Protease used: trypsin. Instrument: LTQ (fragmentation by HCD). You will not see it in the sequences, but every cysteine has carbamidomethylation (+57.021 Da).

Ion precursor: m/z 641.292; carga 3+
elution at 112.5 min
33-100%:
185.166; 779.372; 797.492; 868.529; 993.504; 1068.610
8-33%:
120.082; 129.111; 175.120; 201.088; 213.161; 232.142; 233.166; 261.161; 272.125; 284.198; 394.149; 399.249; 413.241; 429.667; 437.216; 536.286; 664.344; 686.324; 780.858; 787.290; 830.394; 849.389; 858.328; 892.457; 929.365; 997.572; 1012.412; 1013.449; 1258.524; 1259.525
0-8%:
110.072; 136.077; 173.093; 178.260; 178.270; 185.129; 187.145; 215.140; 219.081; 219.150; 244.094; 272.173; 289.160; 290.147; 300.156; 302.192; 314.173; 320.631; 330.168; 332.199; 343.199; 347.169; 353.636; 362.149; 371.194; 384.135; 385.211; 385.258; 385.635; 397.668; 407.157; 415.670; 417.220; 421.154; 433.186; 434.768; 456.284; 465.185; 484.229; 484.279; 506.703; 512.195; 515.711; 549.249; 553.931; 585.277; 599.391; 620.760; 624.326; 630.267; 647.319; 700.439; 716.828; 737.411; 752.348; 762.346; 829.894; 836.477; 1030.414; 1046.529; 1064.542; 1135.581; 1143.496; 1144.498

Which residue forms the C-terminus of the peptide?
Arginine, i.e. R.

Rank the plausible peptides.
DMHQQM(+15.99)AATLDQVFDR
Assignment confidence: near certain, 99%

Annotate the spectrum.
175.120 [y(1)] | 290.147 [y(2)] | 437.216 [y(3)] | 536.286 [y(4)] | 664.344 [y(5)] | 779.372 [y(6)] | 892.457 [y(7)] | 993.504 [y(8)] | 1064.542 [y(9)] | 1135.581 [y(10)] | 384.135 [b(3)] | 512.195 [b(4)] | 320.631 [b(5) 2+] | 787.290 [b(6)] | 394.149 [b(6) 2+] | 858.328 [b(7)] | 429.667 [b(7) 2+] | 929.365 [b(8)] | 465.185 [b(8) 2+] | 1030.414 [b(9)] | 515.711 [b(9) 2+] | 1143.496 [b(10)] | 1258.524 [b(11)] | 647.319 [y(5)-NH3] | 762.346 [y(6)-NH3] | 1046.529 [y(9)-H2O] | 829.894 [y(14)-NH3 2+] | 385.635 [b(6)-NH3 2+] | 421.154 [b(7)-NH3 2+] | 1012.412 [b(9)-H2O] | 506.703 [b(9)-H2O 2+] | 620.760 [b(11)-H2O 2+] | 219.081 [a(2)] | 330.168 [internal TLD] | 110.072 [imm(H)] | 120.082 [imm(F)]
Probable second peptide in the scan: VIAEAPTTILPR/2 at m/z 640.88, with 213.161 [b(2)] | 272.173 [y(2)] | 284.198 [b(3)] | 385.258 [y(3)] | 413.241 [b(4)] | 484.279 [b(5)] | 599.391 [y(5)] | 700.439 [y(6)] | 797.492 [y(7)] | 868.529 [y(8)] | 997.572 [y(9)] | 1068.610 [y(10)]